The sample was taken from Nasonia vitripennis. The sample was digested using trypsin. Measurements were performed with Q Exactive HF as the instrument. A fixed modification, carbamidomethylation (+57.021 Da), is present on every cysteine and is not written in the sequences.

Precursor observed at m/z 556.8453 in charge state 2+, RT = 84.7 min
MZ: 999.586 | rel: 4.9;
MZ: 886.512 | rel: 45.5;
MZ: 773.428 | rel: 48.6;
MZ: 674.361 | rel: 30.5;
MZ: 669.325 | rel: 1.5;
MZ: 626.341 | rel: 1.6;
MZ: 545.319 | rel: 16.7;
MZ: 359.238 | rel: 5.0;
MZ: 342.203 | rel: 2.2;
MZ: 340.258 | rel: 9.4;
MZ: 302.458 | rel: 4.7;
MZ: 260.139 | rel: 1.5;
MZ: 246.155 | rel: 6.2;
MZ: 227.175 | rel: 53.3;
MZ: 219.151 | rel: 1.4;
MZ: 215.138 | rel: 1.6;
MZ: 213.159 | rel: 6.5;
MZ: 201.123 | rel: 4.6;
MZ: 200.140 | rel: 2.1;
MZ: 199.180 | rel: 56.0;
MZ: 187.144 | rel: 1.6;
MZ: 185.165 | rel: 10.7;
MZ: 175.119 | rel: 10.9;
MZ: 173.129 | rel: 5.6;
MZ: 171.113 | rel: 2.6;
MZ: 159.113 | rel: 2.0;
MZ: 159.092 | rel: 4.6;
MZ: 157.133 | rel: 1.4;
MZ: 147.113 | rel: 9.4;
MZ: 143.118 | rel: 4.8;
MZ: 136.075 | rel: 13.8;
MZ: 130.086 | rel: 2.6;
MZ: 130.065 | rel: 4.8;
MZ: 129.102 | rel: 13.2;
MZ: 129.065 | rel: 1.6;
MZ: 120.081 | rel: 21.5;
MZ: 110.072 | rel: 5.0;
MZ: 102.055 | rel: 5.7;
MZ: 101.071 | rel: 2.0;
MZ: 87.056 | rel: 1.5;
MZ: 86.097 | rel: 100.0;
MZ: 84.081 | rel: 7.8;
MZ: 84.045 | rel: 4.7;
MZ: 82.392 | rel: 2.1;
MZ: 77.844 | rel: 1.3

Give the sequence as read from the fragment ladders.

The precursor ion at m/z 556.8453 carries charge 2+, so its neutral mass is 1111.676 Da.

The y ladder begins at 19.018 (water plus a proton) and is read from the C-terminus:
y1 175.119: +156.101 = R
y2 246.155: +71.036 = A
y3 359.238: +113.083 = L/I
y4 545.319: +186.081 = W
y5 674.361: +129.042 = E
y6 773.428: +99.067 = V
y7 886.512: +113.084 = L/I
Interval from the last y ion to the full peptide (MH+): 226.17 = tentatively L/I + L/I

For the b series, read from the N-terminus and start from a proton (1.007):
b2 227.175: +226.168 = tentatively L/I + L/I
b3 340.258: +113.083 = L/I

Combined: (226.168 Da)LVEWLAR. These steps give only the mass of each gap. I and L are not distinguished.

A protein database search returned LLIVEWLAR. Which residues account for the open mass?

226.168: LL, 226.168 by calculation
Whole peptide: calculated 1111.675 Da, measured 1111.676.

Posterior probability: 0.99
Marked peaks:
175.119: y1
246.155: y2
359.238: y3
545.319: y4
674.361: y5
773.428: y6
886.512: y7
227.175: b2
340.258: b3
199.180: a2
185.165: internal-IV-28
213.159: internal-IV
342.203: internal-IVE
84.045: E-18 immonium
86.097: L/I immonium
102.055: E immonium
159.092: W immonium